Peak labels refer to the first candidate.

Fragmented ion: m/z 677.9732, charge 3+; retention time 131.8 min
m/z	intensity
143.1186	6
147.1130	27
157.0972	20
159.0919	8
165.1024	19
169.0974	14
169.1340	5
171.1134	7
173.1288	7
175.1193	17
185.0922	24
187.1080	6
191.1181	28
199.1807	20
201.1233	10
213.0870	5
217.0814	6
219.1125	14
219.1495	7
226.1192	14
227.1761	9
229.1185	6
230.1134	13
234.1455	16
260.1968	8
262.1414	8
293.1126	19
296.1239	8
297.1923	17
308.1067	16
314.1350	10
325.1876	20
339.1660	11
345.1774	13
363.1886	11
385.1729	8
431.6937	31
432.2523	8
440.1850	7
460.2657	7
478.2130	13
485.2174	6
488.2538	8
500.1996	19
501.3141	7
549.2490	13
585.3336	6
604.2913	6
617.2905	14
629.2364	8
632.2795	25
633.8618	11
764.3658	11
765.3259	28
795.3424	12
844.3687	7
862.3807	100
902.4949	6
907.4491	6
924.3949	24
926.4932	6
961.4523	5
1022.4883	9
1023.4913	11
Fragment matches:
- 147.1130: y1
- 234.1455: y2
- 363.1886: y3
- 478.2130: y4
- 549.2490: y5
- 765.3259: y7
- 862.3807: y8
- 431.6937: y8^2
- 961.4523: y9
- 308.1067: b2
- 632.2795: b6
- 795.3424: b7
- 924.3949: b8
- 345.1774: y3-H2O
- 844.3687: y8-H2O
- 604.2913: a6
- 226.1192: PAG internal
- 296.1239: PSE-H2O internal
- 314.1350: PSE internal
- 325.1876: PAGV internal
- 385.1729: PSEA internal
- 440.1850: YEF internal
- 488.2538: PAGVY internal
- 500.1996: PSEAD internal
- 617.2905: PAGVYE internal
ID: FC[+57.0215]PAGVYEFVPSEADESK
Conf.: almost certain
Mods: carbamidomethylation on C2
Elemental formula: C91H130N20O31S
Calculated mass: 2030.8932 Da
Precursor mass error: +2.3 ppm
Share of listed intensity explained: 52%
Cleavages seen: 12 of 17
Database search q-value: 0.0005
Organism: Caenorhabditis elegans
Precursor neutral mass: 2030.898 Da

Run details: Organisms in this study: Caenorhabditis elegans and Homo sapiens. The proteins were cleaved with trypsin. Spectra were recorded on Q Exactive HF using HCD fragmentation.